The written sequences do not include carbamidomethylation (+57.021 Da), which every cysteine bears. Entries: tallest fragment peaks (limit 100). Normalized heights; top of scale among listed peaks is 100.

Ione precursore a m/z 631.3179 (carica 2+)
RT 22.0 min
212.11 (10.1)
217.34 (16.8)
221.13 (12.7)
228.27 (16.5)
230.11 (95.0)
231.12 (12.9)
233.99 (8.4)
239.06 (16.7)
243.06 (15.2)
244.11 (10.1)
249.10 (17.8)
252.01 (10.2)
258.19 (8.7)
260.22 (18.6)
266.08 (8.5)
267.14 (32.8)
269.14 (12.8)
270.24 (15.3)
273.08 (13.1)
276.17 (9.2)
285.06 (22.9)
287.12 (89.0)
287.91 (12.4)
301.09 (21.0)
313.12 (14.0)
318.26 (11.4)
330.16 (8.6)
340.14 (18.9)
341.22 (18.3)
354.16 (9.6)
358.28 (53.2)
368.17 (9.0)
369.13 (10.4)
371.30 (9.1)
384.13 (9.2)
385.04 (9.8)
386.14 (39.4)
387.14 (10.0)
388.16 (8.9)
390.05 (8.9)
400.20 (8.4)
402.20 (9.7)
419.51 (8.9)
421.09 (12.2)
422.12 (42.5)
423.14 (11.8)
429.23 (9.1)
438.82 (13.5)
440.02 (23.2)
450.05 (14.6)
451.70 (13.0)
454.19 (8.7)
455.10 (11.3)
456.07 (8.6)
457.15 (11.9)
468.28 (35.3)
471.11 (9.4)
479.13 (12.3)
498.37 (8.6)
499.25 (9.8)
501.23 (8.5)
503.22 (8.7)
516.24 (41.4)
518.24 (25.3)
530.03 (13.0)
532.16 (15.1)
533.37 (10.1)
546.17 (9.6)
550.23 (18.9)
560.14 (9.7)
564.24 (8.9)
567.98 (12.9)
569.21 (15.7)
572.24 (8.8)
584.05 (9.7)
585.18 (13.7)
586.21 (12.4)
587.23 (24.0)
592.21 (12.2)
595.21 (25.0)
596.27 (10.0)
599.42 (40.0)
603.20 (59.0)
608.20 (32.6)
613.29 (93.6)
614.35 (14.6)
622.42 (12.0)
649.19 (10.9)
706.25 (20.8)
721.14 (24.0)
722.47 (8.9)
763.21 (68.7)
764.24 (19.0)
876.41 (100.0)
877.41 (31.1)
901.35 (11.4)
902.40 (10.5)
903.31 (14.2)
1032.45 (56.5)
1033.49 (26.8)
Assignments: 285.06 = y2 +EH; 422.12 = y3 +H; 550.23 = y4 +Q; 649.19 = y5 +V; 706.25 = y6 +G; 763.21 = y7 +G; 876.41 = y8 +L; 438.82 = y8²⁺; 1032.45 = y10 +GV; 230.11 = b2 +TQ; 287.12 = b3 +G; 386.14 = b4 +V; 499.25 = b5 +L; 613.29 = b7 +GG; 532.16 = y4-H2O; 212.11 = b2-H2O; 269.14 = b3-H2O; 368.17 = b4-H2O; 369.13 = b4-NH3; 622.42 = prec-H2O²⁺; 387.14 = b4 iso1; 423.14 = y3 iso1; 614.35 = b7 iso1; 764.24 = y7 iso1; 877.41 = y8 iso1; 1033.49 = y10 iso1
Best match: TQGVLGGVQHEH
P(correct): 0.99
Error: +0.1 ppm
Share of listed intensity explained: 43%
Organism: Bacillus subtilis
Measured neutral mass: 1260.621 Da
Order not fixed by the main ion series: T1-Q2, E11-H12

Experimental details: The sample comes from Bacillus subtilis subsp. subtilis NCIB 3610 = ATCC 6051 = DSM 10. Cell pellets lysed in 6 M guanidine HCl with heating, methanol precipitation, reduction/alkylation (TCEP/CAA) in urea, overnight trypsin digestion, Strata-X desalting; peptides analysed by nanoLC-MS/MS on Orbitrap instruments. Experimental condition: strain: NCIB 3610; material: pellicle biofilm cells; time: 28 h. Protease used: trypsin. Fragmentation = HCD. Fragment masses are of low resolution, good to about 0.5 m/z.